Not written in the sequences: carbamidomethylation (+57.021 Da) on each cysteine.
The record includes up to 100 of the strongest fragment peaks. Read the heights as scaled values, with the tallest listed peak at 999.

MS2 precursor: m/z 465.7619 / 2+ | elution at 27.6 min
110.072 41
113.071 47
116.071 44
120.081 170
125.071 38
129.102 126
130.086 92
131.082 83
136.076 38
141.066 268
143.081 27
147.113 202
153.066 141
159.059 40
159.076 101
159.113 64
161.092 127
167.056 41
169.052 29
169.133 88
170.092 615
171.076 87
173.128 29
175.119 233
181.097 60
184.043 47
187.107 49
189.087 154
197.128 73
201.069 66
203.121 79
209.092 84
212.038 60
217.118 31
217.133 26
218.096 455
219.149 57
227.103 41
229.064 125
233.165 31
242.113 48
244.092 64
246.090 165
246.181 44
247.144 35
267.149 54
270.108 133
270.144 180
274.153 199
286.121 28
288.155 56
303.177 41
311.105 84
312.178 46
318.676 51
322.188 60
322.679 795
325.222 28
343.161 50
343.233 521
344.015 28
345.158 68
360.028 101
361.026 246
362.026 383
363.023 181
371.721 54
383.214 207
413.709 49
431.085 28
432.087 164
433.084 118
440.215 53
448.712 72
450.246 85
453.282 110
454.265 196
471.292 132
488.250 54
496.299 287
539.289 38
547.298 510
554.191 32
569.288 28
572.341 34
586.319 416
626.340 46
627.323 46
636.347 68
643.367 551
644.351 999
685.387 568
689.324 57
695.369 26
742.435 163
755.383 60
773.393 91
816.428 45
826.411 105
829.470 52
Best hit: TSVFIAHR 0.99
Backbone bonds with an ion: 7 of 7
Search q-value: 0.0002
From protein: Iron-sulfur clusters transporter ATM1, mitochondrial (A0A0F7SI41)
Protein positions: 629-636
Observed mass: 929.509 Da
Order taken from the database: none
Peak assignments:
* 175.119 = y1 +R
* 312.178 = y2 +H
* 383.214 = y3 +A
* 496.299 = y4 +I
* 643.367 = y5 +F
* 322.188 = y5^2+
* 742.435 = y6 +V
* 371.721 = y6^2+
* 829.470 = y7 +S
* 189.087 = b2 +TS
* 288.155 = b3 +V
* 626.340 = y5-NH3
* 171.076 = b2-H2O
* 270.144 = b3-H2O
* 161.092 = a2
* 110.072 = immonium H
* 120.081 = immonium F
Probably mixed in: GTEPPFQR [z=2] - b2 159.076, y2 303.177, y3 450.246, y4 547.298, y5 644.351, y6 773.393

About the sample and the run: Sample organism: Phaffia rhodozyma. The sample: strain: CBS 6938; material: cells; time: 12 h culture; extract: K-ε-GG ubiquitin remnant peptide enrichment. Peptides were generated by digestion with trypsin. Instrument: Q Exactive HF-X (fragmentation by HCD).